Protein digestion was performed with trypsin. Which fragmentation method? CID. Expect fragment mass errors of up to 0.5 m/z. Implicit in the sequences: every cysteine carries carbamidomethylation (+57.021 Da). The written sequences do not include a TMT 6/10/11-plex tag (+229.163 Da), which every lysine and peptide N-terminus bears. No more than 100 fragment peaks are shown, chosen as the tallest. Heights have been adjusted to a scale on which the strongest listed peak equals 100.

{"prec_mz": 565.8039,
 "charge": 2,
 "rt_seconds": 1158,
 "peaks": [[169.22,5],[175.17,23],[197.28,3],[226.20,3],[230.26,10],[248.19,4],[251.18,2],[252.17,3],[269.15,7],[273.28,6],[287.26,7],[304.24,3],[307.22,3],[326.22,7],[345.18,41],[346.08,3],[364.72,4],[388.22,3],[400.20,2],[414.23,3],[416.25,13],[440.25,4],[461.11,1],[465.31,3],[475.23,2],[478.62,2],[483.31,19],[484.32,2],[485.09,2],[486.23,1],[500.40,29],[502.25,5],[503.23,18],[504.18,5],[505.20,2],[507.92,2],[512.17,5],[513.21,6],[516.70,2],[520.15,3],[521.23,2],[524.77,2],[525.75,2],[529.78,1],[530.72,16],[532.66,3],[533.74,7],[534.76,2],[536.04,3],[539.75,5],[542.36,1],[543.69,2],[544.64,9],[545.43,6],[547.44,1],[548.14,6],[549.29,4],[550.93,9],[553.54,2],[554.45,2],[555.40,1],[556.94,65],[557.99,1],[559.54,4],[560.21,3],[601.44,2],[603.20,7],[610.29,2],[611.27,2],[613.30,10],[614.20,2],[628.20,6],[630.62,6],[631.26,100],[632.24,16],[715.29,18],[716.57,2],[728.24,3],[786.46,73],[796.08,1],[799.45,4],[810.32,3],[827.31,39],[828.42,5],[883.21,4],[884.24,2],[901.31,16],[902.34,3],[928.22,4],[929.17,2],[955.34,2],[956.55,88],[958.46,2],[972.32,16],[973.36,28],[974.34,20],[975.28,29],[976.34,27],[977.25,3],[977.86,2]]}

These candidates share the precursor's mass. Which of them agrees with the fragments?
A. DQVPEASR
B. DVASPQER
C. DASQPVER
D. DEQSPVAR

C

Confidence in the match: almost certain, 99%
Peak assignments: 175.17 = y1 | 304.24 = y2 | 345.18 = b1 | 388.22 = a2 | 416.25 = b2 | 475.23 = a3 | 483.31 = y4-NH3 | 484.32 = y4-NH3 isotope | 500.40 = y4 | 503.23 = b3 | 504.18 = b3 isotope | 556.94 = p-H2O^2+ | 613.30 = b4-H2O | 631.26 = b4 | 632.24 = b4 isotope | 715.29 = y6 | 728.24 = b5 | 786.46 = y7 | 827.31 = b6 | 828.42 = b6 isotope | 956.55 = b7